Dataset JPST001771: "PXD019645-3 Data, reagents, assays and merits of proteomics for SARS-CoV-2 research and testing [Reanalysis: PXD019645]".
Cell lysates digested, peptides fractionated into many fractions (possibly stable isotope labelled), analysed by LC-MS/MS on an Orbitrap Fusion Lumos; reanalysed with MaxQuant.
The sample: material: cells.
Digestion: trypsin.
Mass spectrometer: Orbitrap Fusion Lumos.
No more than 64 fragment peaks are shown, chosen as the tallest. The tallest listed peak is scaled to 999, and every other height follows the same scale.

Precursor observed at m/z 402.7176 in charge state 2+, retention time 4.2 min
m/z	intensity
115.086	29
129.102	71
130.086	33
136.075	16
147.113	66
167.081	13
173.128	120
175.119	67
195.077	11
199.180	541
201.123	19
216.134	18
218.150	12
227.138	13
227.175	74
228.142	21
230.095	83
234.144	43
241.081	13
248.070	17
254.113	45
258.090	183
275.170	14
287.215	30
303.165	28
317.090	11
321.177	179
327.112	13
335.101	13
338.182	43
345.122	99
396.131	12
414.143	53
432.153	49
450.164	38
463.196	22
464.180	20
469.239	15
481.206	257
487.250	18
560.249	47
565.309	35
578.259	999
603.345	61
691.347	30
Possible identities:
1. LLPC(cam)SSK (99%)
Mods: carbamidomethylation on C4
Precursor mass error: -0.6 ppm
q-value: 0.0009
Peak labels:
115.086	29	n/a
129.102	71	y1-H2O
130.086	33	y1-NH3
136.075	16	n/a
147.113	66	y1
167.081	13	n/a
173.128	120	n/a
175.119	67	n/a
195.077	11	n/a
199.180	541	a2
201.123	19	n/a
216.134	18	y2-H2O
218.150	12	n/a
227.138	13	n/a
227.175	74	b2
228.142	21	n/a
230.095	83	int PC(cam)-CO
234.144	43	y2
241.081	13	n/a
248.070	17	int C(cam)S
254.113	45	n/a
258.090	183	int PC(cam)
275.170	14	n/a
287.215	30	n/a
303.165	28	y3-H2O
317.090	11	int C(cam)SS-H2O
321.177	179	y3
327.112	13	int PC(cam)S-H2O
335.101	13	int C(cam)SS
338.182	43	n/a
345.122	99	int PC(cam)S
396.131	12	n/a
414.143	53	n/a
432.153	49	int PC(cam)SS
450.164	38	n/a
463.196	22	y4-H2O
464.180	20	y4-NH3
469.239	15	n/a
481.206	257	y4
487.250	18	n/a
560.249	47	y5-H2O
565.309	35	n/a
578.259	999	y5
603.345	61	n/a
691.347	30	y6